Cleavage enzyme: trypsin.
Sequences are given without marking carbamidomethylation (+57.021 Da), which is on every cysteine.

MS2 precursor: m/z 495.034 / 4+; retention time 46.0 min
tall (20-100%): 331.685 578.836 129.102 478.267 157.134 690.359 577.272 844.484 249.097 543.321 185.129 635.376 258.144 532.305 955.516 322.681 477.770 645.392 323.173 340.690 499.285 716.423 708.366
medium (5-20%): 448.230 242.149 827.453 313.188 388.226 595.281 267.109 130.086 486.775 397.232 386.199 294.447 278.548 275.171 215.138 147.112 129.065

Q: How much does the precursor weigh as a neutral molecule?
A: Using (m/z − 1.00728) × 4, the mass is 1976.107 Da.

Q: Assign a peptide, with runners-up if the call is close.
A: EHKAEILALQQALKEQK
How sure: very high, 99%

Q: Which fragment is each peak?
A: 129.102 y(1)-H2O; 130.086 y(1)-NH3; 147.112 y(1); 157.134 internal LA-CO; 185.129 internal LA; 242.149 internal LQ; 249.097 b(2)-H2O; 258.144 y(2)-NH3; 267.109 b(2); 275.171 y(2); 313.188 internal ALQ; 386.199 y(3)-H2O; 448.230 b(4)-H2O; 477.770 y(8)-H2O++; 478.267 y(8)-NH3++; 486.775 y(8)++; 499.285 internal LKEQ; 532.305 y(4); 543.321 y(9)++; 577.272 b(5)-H2O; 578.836 y(10)++; 595.281 b(5); 635.376 y(11)++; 645.392 y(5); 690.359 b(6)-H2O; 708.366 b(6); 716.423 y(6); 827.453 y(7)-NH3; 844.484 y(7); 955.516 y(8)-NH3

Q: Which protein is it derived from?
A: Citron Rho-interacting kinase (CIT, O14578), residues 1095 to 1111.

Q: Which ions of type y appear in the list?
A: y1, y2, y4, y5, y6, y7, y8, y9, y10 and y11.